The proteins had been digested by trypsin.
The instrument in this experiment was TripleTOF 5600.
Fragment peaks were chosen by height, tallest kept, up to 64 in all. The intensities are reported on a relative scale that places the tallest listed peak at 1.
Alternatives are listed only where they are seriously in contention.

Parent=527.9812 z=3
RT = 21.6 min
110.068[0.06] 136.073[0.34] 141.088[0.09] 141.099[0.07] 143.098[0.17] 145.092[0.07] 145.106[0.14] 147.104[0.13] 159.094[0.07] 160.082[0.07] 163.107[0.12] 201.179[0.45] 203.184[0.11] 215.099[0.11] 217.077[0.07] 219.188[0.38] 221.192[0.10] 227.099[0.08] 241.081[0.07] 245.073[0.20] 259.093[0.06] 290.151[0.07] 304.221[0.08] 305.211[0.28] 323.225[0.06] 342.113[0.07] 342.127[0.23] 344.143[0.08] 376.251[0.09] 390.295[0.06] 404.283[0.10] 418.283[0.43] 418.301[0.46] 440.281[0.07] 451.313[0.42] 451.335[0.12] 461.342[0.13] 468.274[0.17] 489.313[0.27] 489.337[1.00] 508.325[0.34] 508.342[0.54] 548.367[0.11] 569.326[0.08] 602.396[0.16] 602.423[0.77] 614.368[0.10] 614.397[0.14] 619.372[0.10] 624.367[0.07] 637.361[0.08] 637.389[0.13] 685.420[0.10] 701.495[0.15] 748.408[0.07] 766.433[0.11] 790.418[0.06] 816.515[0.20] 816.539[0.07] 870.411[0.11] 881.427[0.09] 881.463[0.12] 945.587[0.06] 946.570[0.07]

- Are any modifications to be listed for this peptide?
  Yes - an iTRAQ 8-plex tag on the N-terminus and an iTRAQ 8-plex tag on K9.

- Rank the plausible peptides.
  [iTRAQ8plex]-LAIVDEEGK[iTRAQ8plex]
Match confidence: almost certain

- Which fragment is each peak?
  451.313 -> y_1 +K[iTRAQ8plex], 508.342 -> y_2 +G, 637.389 -> y_3 +E, 766.433 -> y_4 +E, 881.463 -> y_5 +D, 418.301 -> b_1 +[iTRAQ8plex]-L, 489.337 -> b_2 +A, 602.423 -> b_3 +I, 701.495 -> b_4 +V, 816.515 -> b_5 +D, 619.372 -> y_3-H2O, 748.408 -> y_4-H2O, 461.342 -> a_2

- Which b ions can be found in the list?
  b1, b2, b3, b4 and b5.